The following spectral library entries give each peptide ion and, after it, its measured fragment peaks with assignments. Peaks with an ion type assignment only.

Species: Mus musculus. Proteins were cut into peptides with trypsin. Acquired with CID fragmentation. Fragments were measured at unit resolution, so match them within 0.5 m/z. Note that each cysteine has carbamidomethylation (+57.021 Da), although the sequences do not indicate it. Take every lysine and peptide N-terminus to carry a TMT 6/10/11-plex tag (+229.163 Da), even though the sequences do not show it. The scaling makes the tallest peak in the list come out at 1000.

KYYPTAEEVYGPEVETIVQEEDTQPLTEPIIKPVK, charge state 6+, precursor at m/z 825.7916
#1 376.2 / 69 [y1]
#2 465.4 / 54 [y4^2]
#3 572.2 / 173 [y3]
#4 573.3 / 54 [y3+i]
#5 587.4 / 83 [b1]
#6 627.1 / 1000 [y7^2]
#7 691.7 / 209 [y8^2]
#8 742.0 / 166 [y9^2]
#9 770.3 / 344 [b9^2]
#10 808.7 / 487 [y17^3]
#11 847.2 / 982 [y11^2]
#12 852.2 / 533 [b10^2]
#13 929.1 / 207 [b12^2]
Estimated probability: 0.99

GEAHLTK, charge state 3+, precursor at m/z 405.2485
#1 312.7 / 330 [b4^2]
#2 359.2 / 75 [y1-NH3]
#3 360.3 / 12 [y1-NH3+i]
#4 369.1 / 242 [b5^2]
#5 376.2 / 81 [y1]
#6 377.1 / 10 [y1+i]
#7 399.2 / 1000 [precursor-H2O^3]
#8 419.6 / 163 [b6^2]
#9 477.2 / 443 [y2]
#10 478.2 / 48 [y2+i]
#11 487.1 / 62 [b3]
#12 590.2 / 88 [y3]
#13 591.1 / 12 [y3+i]
#14 624.2 / 165 [b4]
#15 625.2 / 32 [b4+i]
Estimated probability: 0.90